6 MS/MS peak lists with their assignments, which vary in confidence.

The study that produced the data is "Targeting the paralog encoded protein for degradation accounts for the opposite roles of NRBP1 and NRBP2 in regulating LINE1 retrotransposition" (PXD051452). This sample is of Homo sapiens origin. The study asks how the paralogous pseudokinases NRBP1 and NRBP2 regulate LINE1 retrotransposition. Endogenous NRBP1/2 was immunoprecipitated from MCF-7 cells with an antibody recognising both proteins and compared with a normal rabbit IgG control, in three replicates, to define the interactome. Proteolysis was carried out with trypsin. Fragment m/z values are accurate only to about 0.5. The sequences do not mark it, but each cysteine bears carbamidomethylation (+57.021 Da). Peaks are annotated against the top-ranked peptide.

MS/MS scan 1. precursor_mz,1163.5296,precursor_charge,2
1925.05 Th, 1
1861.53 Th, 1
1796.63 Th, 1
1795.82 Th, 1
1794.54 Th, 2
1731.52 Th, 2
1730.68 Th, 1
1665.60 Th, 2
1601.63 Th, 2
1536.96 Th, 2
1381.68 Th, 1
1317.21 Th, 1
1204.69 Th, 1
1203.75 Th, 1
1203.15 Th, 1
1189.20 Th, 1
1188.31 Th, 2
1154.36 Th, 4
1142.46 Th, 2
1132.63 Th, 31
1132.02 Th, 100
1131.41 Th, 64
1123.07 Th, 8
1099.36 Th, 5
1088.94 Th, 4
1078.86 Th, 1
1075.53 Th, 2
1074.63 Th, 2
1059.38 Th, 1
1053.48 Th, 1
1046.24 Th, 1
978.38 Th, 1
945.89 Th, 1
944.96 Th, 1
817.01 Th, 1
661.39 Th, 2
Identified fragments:
ion	m/z
y5	661.39
b9	1074.63
precursor-H2O++	1154.36
b13	1536.96
Best match: VAQYVVREEEM(ox)GEEEEVER (confidence 90%)
Organism: Homo sapiens

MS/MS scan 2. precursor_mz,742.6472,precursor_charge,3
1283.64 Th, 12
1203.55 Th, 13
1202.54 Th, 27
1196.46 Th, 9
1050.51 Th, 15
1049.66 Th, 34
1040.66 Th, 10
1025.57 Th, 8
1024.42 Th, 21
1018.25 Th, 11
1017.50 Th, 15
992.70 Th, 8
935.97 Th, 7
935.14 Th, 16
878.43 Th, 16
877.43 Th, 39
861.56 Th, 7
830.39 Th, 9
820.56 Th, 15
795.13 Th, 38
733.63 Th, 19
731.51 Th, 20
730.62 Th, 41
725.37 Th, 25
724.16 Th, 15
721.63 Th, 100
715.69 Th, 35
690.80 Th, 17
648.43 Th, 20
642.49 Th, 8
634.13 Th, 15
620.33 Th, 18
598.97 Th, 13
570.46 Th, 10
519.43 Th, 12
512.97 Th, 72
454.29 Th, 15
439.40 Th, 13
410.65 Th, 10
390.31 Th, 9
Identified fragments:
ion	m/z
y3	390.31
y8++	439.40
y9++	512.97
y4	519.43
y10++	570.46
y11++	598.97
b5	620.33
y12++	642.49
y5	648.43
y13++	690.80
y14-H2O++	730.62
y15-H2O++	795.13
y7	820.56
y16++	861.56
y8	877.43
y8 13C	878.43
y17++	935.14
y18++	992.70
b19-H2O++	1017.50
y9	1024.42
y9 13C	1025.57
y19-H2O++	1040.66
y19++	1049.66
y11	1196.46
b11	1202.54
b11 13C	1203.55
y12	1283.64
Best match: KNDM(ox)DEPPSGDFGGDEEKSR (confidence 99%)
Organism: Homo sapiens

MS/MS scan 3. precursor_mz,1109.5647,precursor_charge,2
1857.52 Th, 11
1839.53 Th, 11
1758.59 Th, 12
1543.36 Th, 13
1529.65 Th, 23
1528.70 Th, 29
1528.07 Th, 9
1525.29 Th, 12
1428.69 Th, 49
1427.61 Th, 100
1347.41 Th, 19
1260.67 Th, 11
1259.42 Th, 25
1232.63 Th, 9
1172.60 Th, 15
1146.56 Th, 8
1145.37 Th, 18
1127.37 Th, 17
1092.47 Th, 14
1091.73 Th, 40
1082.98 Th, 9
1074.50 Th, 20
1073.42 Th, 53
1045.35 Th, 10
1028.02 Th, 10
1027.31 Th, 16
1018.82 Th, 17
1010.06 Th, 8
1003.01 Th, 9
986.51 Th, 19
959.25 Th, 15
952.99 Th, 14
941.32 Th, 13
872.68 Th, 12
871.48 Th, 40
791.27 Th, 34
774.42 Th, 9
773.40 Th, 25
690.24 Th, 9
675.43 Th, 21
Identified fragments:
ion	m/z
b6	675.43
b10	1073.42
b10 13C	1074.50
y10	1145.37
y10 13C	1146.56
y11	1260.67
y13	1428.69
Best match: SMPVFLDPADIATLEGISWR (confidence 90%)
Organism: Homo sapiens

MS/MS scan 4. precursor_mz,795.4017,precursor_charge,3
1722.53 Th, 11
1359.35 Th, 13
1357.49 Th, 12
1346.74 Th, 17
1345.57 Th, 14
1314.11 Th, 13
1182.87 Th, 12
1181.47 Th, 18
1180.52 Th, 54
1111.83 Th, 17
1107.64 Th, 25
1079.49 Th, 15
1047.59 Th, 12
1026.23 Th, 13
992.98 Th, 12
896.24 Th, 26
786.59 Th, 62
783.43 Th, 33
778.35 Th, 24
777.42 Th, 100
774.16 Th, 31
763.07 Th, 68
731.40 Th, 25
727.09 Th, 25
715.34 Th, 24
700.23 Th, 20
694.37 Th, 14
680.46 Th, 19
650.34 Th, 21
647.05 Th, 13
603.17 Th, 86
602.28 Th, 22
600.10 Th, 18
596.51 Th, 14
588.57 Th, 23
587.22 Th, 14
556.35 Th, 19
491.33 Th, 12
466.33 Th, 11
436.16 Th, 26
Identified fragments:
ion	m/z
y4	491.33
y14++	763.07
y7	777.42
y7 13C	778.35
y20++	1079.49
Best match: NILSPHTPSPVFLM(ox)GANTQDTK (confidence 50%)

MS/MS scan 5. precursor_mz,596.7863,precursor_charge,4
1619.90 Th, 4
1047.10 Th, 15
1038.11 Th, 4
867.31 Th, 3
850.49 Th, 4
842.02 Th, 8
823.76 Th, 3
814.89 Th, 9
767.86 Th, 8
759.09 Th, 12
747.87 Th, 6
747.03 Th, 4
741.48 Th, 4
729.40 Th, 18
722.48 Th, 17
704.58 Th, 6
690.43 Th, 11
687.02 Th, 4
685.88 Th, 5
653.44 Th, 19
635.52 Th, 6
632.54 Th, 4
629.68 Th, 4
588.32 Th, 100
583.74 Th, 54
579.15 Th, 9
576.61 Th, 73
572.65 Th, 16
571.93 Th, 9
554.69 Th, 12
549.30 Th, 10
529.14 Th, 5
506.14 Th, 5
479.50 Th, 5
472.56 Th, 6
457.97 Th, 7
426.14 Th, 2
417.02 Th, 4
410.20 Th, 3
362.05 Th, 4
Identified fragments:
ion	m/z
y14-H2O+++ or y14-NH3+++	549.30
y10++	583.74
y17+++	690.43
y6	722.48
b18++	1038.11
Best match: SNDFEELVERSQLDISDPYK (confidence 85%)
Organism: Homo sapiens

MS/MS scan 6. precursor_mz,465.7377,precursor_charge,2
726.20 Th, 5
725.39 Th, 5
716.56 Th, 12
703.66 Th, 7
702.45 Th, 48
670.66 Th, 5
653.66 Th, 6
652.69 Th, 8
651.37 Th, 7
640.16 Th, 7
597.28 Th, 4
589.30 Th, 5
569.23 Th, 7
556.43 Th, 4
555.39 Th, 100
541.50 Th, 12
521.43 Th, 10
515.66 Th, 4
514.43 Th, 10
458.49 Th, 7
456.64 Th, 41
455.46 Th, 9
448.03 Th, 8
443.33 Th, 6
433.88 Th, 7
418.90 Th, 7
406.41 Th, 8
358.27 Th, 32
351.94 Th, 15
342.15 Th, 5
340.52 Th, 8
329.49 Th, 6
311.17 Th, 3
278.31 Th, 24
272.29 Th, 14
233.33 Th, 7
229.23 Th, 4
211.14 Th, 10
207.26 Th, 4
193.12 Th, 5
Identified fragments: none made
Best match: not identified